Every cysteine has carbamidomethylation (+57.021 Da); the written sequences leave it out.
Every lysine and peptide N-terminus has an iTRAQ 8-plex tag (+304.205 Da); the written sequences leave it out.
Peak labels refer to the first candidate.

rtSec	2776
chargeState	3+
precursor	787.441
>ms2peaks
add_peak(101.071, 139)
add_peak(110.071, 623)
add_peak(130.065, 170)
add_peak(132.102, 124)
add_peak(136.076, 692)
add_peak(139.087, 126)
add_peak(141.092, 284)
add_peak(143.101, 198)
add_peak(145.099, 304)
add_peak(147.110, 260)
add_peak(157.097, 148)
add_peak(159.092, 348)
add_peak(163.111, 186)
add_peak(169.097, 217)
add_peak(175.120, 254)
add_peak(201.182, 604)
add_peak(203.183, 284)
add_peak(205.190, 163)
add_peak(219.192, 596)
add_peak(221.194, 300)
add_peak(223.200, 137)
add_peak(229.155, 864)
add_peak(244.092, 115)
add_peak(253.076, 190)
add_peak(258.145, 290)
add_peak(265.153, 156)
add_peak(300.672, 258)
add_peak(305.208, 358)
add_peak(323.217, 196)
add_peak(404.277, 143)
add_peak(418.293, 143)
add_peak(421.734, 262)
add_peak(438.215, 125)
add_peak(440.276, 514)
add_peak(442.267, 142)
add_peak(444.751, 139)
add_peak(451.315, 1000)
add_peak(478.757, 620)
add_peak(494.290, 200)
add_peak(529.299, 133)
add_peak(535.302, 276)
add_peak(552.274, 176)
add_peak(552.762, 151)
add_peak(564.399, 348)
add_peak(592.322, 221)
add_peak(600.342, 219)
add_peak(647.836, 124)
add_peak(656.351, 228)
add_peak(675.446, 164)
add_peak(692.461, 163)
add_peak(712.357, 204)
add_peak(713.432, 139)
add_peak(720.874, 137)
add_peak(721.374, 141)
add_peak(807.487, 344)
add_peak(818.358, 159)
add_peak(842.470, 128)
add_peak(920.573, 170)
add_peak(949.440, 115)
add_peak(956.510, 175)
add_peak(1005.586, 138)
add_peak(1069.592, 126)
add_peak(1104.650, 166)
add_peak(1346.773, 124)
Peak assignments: 451.315 (y1); 110.071 (imm(H)); 478.757 (b6²⁺); 564.399 (y2); 807.487 (y4); 535.302 (b7²⁺); 421.734 (b5²⁺); 300.672 (b3²⁺); 656.351 (b9²⁺); 592.322 (b8²⁺); 600.342 (b3); 712.357 (b10-NH3²⁺); 956.510 (b6); 920.573 (y5); 675.446 (y3-NH3); 692.461 (y3); 265.153 (b2²⁺); 721.374 (b10²⁺ isotope); 713.432 (b4); 101.071 (imm(Q)); 720.874 (b10²⁺); 529.299 (b2); 842.470 (b5); 1069.592 (b7); 647.836 (b9-NH3²⁺)
Best match: SHALENLNQEIDQLK (0.99)
PTMs: only the fixed ones
Theoretical neutral mass: 2359.2957 Da
Intensity explained: 40%
Cleavages seen: 13 of 14
Taxon: Penaeus vannamei
Measured neutral mass: 2359.301 Da
Peptide ends: one end was not made by the enzyme
Order not fixed by the main ion series: S1-H2

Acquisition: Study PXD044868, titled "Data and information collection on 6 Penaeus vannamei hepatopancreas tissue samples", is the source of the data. Sample organism: Penaeus vannamei. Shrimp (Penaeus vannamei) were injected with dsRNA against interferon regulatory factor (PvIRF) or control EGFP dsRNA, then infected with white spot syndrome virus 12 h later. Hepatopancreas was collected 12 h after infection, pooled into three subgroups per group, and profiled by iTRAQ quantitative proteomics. The sample: material: hepatopancreas; treatment: white spot syndrome virus infection; time: 12 h post infection. Enzyme: trypsin. Analysis was carried out on Q Exactive HF.